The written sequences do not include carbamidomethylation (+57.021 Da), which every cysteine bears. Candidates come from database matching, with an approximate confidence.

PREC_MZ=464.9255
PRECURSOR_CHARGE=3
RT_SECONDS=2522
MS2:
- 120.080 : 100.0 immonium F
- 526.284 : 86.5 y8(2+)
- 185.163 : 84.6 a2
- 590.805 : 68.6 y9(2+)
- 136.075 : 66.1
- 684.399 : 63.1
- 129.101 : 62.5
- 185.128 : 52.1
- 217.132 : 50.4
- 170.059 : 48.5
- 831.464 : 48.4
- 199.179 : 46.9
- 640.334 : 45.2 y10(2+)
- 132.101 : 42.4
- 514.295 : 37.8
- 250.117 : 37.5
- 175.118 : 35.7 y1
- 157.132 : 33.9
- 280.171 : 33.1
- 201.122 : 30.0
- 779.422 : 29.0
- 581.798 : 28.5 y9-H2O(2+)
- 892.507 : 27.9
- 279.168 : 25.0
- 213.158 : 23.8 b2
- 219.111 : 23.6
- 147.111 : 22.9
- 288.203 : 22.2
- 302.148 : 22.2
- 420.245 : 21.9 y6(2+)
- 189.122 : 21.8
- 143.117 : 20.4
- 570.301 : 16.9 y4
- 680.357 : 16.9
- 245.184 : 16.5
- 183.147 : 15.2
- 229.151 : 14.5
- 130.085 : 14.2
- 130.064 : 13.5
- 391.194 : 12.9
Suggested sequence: LVEPDRIFTFR, 99%
Elemental formula: C65H101N17O17
Bonds covered: 6 of 10
Observed mass: 1391.755 Da
Order taken from the database: P4-D5, R6-I7, F8-F10

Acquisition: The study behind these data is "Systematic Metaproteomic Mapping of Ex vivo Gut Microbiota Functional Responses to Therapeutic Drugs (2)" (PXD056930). The sample: organism: human gut metagenome; material: feces (ex vivo cultured gut microbiota). Protein cleavage by trypsin. Mass spectrometer: Orbitrap Exploris 480. Fragmentation method: HCD.